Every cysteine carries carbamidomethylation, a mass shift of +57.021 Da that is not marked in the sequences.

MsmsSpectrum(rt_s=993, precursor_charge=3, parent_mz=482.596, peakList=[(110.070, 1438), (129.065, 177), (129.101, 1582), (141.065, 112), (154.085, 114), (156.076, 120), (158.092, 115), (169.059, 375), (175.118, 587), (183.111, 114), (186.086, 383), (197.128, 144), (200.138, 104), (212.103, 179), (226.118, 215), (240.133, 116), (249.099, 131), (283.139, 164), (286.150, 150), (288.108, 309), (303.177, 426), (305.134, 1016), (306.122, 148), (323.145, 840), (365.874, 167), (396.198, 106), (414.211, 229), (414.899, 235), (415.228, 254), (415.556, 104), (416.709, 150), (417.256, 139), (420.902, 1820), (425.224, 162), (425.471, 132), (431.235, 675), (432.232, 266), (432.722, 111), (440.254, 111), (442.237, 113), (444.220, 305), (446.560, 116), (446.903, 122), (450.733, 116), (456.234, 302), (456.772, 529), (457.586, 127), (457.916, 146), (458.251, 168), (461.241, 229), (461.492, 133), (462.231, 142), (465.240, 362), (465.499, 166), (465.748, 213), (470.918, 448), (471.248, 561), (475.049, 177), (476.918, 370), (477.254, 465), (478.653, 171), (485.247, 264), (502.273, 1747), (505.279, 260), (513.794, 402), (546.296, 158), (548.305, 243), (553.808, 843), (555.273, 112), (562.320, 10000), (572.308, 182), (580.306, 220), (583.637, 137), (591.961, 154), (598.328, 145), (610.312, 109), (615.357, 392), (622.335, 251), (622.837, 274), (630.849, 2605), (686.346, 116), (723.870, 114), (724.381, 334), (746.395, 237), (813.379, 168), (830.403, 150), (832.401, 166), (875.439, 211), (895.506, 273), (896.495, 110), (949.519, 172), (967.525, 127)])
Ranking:
* GQHPNPLREKNR | 0.99
PTMs: none | Monoisotopic mass: 1444.7647 Da | Bonds covered: 7 of 11 | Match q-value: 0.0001 | Species: Homo sapiens
Peak annotations:
ion	m/z
H immonium	110.070
a_2	158.092
b_2-NH3	169.059
y_1	175.118
b_2	186.086
int(PN)	212.103
int(RE)	286.150
b_3-H2O	305.134
b_3-NH3	306.122
b_3	323.145
y_3	417.256
y_10+++	420.902
y_7++	456.772
precursor-NH3+++	476.918
precursor-NH3+++ iso1	477.254
y_8-NH3++	505.279
y_8++	513.794
y_4	546.296
y_9-NH3++	553.808
y_9++	562.320
y_10-NH3++	622.335
y_10-NH3++ iso1	622.837
y_10++	630.849
y_7-NH3	895.506

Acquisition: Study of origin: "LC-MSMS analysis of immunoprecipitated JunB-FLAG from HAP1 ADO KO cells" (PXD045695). Biological source: Homo sapiens. Digestion was done with trypsin. These are HCD spectra acquired on Orbitrap Eclipse.